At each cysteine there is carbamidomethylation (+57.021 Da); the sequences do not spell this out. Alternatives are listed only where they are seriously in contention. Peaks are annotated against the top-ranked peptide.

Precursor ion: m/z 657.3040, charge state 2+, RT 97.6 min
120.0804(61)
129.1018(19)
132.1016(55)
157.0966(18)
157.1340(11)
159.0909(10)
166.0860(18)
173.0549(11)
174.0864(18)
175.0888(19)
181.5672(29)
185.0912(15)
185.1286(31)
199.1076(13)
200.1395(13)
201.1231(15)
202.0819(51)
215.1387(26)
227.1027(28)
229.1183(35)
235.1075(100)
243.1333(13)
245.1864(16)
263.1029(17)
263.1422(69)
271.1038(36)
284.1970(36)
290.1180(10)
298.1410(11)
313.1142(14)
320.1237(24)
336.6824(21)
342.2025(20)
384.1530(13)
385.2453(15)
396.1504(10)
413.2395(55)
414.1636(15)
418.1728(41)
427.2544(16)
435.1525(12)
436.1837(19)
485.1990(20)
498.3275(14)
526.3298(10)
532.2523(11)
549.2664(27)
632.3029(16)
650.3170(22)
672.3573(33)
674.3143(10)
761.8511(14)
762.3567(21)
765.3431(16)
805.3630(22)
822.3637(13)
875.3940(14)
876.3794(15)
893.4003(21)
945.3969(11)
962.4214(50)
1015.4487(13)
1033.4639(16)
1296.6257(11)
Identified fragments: 132.1016 y1, 263.1422 y2, 202.0819 b2, 436.1837 b4, 549.2664 b5, 650.3170 b6, 765.3431 b7, 822.3637 b8, 893.4003 b9, 271.1038 b3-18, 418.1728 b4-18, 632.3029 b6-18, 875.3940 b9-18, 876.3794 b9-17, 962.4214 b10-18, 1033.4639 b11-18, 174.0864 a2, 290.1180 internal-SAM, 120.0804 immonium F
Shortlist:
* NSSFLTDGASAML [very high]
Modified residues: none
Precursor mass error: -2.6 ppm
Intensity explained: 39%
Cleavages seen: 9 of 12
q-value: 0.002
Precursor neutral mass: 1312.593 Da
Specificity: one end was not made by the enzyme
Order not shown by the fragments: N1-S2, S3-F4, S10-A11

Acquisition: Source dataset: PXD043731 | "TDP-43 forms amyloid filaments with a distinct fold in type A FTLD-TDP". Sample from Homo sapiens. Digestion enzyme: chymotrypsin. The instrument was Orbitrap Eclipse, and the fragmentation method was HCD.